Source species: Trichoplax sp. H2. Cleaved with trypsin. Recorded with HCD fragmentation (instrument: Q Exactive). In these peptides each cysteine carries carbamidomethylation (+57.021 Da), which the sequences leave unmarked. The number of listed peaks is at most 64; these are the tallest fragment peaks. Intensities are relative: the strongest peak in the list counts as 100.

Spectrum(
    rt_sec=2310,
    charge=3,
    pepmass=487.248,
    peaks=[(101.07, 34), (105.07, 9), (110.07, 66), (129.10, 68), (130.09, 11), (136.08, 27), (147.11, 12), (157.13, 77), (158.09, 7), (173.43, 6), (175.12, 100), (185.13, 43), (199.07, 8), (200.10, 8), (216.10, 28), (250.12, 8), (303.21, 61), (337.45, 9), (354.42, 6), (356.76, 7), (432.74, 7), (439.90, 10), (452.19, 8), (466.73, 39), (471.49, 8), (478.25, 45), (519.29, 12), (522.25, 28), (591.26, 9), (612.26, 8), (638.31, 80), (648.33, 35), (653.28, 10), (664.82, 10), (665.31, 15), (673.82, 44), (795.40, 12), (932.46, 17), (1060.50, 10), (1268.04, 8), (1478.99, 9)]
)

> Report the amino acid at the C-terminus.
R, that is, arginine.

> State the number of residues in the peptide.
12 amino acid residues.

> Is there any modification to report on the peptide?
The answer is no.

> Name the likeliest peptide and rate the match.
1. IASQQHFESEKR, probability 99%

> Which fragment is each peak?
101.07 = imm. Q, 110.07 = imm. H, 157.13 = a2, 158.09 = y1-NH3, 175.12 = y1, 185.13 = b2, 216.10 = internal-SQ, 303.21 = y2, 466.73 = y7²⁺, 519.29 = y4, 522.25 = y8-NH3²⁺, 638.31 = y10²⁺, 648.33 = y5, 664.82 = y11-H2O²⁺, 665.31 = y11-NH3²⁺, 673.82 = y11²⁺, 795.40 = y6, 932.46 = y7